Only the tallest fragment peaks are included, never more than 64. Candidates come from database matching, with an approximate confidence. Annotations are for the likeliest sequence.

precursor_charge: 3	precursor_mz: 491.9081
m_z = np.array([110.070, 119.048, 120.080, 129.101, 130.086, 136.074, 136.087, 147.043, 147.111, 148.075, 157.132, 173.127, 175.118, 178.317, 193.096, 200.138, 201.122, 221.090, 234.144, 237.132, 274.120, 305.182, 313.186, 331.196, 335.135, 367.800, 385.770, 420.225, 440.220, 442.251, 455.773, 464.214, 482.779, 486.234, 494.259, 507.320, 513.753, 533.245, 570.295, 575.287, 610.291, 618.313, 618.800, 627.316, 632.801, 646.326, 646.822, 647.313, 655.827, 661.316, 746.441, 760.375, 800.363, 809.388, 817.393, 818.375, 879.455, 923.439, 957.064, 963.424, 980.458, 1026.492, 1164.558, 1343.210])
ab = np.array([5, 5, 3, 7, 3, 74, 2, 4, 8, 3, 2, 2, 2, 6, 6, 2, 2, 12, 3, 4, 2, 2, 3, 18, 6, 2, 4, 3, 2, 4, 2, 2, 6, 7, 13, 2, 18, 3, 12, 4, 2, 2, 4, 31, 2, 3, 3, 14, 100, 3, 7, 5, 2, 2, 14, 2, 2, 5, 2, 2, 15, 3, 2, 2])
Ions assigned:
120.080 → F immonium
129.101 → y1-H2O
130.086 → y1-NH3
136.074 → Y immonium
147.111 → y1
193.096 → a2
221.090 → b2
234.144 → y2
313.186 → y3-H2O
331.196 → y3
335.135 → b3
440.220 → y7^2
486.234 → prec-NH3^3
494.259 → y4
513.753 → y8^2
533.245 → int. FRND
570.295 → y9^2
618.313 → y10-H2O^2
618.800 → y10-NH3^2
627.316 → y10^2
646.822 → y11-H2O^2
647.313 → y11-NH3^2
655.827 → y11^2
963.424 → b8-NH3
980.458 → b8
1026.492 → y8
Peptide matches: {"YGNIFRNDYPSK": 0.99}
Elemental formula: C67H96N18O20
Monoisotopic mass: 1472.7048 Da
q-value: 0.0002
Precursor neutral mass: 1472.702 Da
Residues whose order the peaks leave open: R6-D8

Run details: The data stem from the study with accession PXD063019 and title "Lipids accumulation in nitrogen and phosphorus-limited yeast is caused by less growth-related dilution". The study covers Yarrowia lipolytica and Rhodotorula toruloides. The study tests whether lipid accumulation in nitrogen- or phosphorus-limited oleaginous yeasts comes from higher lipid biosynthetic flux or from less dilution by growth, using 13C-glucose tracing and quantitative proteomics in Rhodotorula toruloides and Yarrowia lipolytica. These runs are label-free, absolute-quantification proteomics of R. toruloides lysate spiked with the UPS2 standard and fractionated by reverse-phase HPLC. Sample details: strain: IFO0880; material: cells; method: label-free data-dependent acquisition, Orbitrap Fusion Lumos. The protein sample was treated with trypsin for digestion. The experiment used HCD for fragmentation.